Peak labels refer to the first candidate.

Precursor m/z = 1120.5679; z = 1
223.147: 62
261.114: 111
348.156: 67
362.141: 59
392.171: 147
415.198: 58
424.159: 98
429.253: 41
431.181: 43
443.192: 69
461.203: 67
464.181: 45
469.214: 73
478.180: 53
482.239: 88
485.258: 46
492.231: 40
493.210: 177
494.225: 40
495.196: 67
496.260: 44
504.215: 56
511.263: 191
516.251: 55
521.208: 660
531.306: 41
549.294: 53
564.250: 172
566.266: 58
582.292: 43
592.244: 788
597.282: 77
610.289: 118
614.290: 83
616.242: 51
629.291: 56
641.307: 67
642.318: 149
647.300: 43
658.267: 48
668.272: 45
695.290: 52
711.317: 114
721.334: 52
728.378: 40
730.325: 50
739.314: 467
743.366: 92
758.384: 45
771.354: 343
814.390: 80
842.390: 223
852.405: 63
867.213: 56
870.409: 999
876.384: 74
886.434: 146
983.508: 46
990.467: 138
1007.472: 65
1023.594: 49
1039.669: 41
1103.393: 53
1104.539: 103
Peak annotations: 610.29 y5; 870.41 y7; 983.51 y8; 511.26 b4; 642.32 b5; 771.35 b6; 842.39 b7; 852.41 y7-H2O; 223.15 a2; 743.37 a6; 814.39 a7; 348.16 EAF internal; 392.17 PYM internal; 424.16 YME internal; 495.20 YMEA internal; 521.21 PYME internal; 592.24 PYMEA internal; 739.31 PYMEAF internal
Call: HLPYMEAFI
Conf.: 99%
Competing matches: -
Theoretical neutral mass: 1119.5423 Da | Precursor mass error: +16.3 ppm | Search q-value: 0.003 | Measured neutral mass: 1119.561 Da

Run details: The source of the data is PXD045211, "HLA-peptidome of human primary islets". Organism of origin: Homo sapiens. The study asks how interferon-alpha changes the HLA class I peptide repertoire presented by pancreatic beta cells, relevant to type 1 diabetes. This dataset holds the validation arm: HLA-I-bound peptides eluted from untreated primary human islet preparations from two non-diabetic donors, each injected twice. Sample details: material: pancreatic islets; clinical group: non-diabetic donor; treatment: none (untreated); extract: HLA class I-bound peptides (W6/32 immunoprecipitation). Protease treatment was omitted before the peptides were measured. The data come from timsTOF SCP.